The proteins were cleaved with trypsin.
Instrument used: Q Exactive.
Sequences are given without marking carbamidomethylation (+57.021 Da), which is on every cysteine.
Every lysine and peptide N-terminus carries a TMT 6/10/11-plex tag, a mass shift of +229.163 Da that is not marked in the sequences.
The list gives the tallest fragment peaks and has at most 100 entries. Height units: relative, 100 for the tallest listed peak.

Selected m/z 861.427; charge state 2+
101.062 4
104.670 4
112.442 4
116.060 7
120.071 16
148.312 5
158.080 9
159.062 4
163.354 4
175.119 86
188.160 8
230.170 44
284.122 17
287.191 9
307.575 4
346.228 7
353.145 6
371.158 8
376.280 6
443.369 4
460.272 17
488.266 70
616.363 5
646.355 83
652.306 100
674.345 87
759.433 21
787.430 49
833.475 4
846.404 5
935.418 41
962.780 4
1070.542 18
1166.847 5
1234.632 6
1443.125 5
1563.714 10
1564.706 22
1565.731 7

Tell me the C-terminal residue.
Residue: arginine (R).

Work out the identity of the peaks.
175.119 (y1); 652.306 (y5); 935.418 (y8); 287.191 (b1); 488.266 (b3); 674.345 (b4); 787.430 (b5); 1070.542 (b8); 346.228 (a2); 460.272 (a3); 646.355 (a4); 759.433 (a5); 284.122 (int PAD); 371.158 (int PADS); 230.170 (cleaved tag)

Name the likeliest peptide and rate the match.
{"GSNWIPADSFQDR": "99%"}

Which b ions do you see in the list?
b1, b3, b4, b5 and b8.